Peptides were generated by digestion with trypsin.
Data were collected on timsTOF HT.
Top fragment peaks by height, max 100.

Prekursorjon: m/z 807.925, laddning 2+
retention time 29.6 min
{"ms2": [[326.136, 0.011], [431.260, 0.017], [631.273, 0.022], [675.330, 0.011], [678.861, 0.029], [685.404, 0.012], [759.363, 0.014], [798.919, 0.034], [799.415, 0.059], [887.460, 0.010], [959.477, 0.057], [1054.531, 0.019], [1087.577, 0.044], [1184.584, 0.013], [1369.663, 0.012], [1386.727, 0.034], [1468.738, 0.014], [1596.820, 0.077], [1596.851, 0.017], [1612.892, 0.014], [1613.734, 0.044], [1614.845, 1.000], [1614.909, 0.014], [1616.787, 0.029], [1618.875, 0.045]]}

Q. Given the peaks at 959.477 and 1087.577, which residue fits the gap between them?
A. Measured gap 128.100 versus residue mass 128.095: a match to lysine (K).

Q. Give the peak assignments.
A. y4 431.260 | y6 +ED 675.330 | y9 +GNL 959.477 | y10 +K 1087.577 | y13 +DAL 1386.727 | b11 1184.584 | b13 +AN 1369.663 | b14 +V 1468.738 | b3-H2O 326.136 | precursor-H2O^2 798.919 | precursor-NH3^2 799.415 | precursor 1614.845

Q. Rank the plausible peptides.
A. EVDALKGNLEDANVK (0.99)